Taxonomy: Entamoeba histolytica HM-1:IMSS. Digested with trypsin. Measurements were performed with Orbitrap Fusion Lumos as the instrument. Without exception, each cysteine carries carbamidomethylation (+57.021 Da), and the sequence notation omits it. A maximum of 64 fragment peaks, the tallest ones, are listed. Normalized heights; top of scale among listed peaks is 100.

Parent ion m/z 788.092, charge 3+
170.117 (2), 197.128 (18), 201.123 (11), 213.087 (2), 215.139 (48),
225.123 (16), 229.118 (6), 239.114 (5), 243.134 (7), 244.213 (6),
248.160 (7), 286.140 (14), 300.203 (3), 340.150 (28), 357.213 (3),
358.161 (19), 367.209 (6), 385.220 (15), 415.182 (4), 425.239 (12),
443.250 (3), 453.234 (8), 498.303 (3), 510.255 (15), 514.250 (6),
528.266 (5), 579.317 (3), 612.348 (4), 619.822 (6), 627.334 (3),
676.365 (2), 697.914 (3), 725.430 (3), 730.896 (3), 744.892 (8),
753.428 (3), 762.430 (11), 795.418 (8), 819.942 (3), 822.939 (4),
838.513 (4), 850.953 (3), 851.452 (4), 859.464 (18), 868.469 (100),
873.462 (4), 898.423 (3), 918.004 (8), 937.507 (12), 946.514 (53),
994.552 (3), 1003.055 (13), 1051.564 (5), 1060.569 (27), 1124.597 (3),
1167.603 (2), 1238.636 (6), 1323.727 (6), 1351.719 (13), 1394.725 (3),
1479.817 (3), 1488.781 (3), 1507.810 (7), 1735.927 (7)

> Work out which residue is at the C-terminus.
Lysine [K].

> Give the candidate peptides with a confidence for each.
EIDIGVPDETGRLEILNIHTK
Est. probability: 99%

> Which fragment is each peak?
  248.160 y(2)
  385.220 y(3)
  498.303 y(4)
  612.348 y(5)
  725.430 y(6)
  838.513 y(7)
  697.914 y(12)²⁺
  762.430 y(13)²⁺
  819.942 y(14)²⁺
  1735.927 y(15)
  868.469 y(15)²⁺
  918.004 y(16)²⁺
  946.514 y(17)²⁺
  1003.055 y(18)²⁺
  1060.569 y(19)²⁺
  243.134 b(2)
  358.161 b(3)
  528.266 b(5)
  627.334 b(6)
  367.209 y(3)-H2O
  753.428 y(13)-H2O²⁺
  859.464 y(15)-H2O²⁺
  937.507 y(17)-H2O²⁺
  994.552 y(18)-NH3²⁺
  1051.564 y(19)-H2O²⁺
  225.123 b(2)-H2O
  340.150 b(3)-H2O
  453.234 b(4)-H2O
  510.255 b(5)-H2O
  215.139 a(2)
  197.128 internal VP
  201.123 internal ID-CO
  213.087 internal PD
  229.118 internal ID
  239.114 internal HT
  286.140 internal DIG

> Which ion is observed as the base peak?
The peak at m/z 868.469 is y(15)²⁺: the last 15 residues (PDETGRLEILNIHTK), charge 2+.

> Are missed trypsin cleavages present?
The enzyme failed to cut after R12, giving a count of 1.